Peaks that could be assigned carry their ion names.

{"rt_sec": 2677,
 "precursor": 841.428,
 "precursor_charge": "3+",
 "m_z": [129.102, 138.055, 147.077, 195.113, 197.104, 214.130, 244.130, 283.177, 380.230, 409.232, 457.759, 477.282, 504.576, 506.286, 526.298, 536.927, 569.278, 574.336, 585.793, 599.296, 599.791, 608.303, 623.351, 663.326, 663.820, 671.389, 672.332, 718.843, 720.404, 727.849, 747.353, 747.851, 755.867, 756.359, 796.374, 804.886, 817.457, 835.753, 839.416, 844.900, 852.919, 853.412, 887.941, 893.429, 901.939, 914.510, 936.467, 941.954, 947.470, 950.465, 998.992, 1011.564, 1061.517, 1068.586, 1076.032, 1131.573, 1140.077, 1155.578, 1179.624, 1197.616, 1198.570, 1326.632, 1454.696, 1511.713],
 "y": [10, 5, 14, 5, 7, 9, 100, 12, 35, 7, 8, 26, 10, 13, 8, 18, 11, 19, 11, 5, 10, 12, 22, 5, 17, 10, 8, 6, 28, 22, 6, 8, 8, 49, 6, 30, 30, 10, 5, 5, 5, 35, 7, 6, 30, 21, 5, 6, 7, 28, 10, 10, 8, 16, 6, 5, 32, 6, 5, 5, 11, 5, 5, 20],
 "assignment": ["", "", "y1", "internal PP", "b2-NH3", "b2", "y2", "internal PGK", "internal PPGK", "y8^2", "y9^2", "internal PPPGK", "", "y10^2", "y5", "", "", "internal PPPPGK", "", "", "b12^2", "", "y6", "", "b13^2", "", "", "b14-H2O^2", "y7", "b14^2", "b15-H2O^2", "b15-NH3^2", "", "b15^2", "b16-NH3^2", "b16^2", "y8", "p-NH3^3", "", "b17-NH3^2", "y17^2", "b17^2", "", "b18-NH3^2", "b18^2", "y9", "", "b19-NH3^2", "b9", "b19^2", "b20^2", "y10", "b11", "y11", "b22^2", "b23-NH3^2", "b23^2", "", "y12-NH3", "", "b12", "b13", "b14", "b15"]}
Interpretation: GRPQGPPQQ(deam)GGHQQGPPPPPPGKPQ, 0.50; GRPQ(deam)GPPQQGGHQQGPPPPPPGKPQ, 0.25; GRPQGPPQ(deam)QGGHQQGPPPPPPGKPQ, 0.25
Protein match: Salivary acidic proline-rich phosphoprotein 1/2 (PRH1, P02810) | Location: 123-147

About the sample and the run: In terms of species, the sample is from Homo sapiens. Fragmentation = HCD.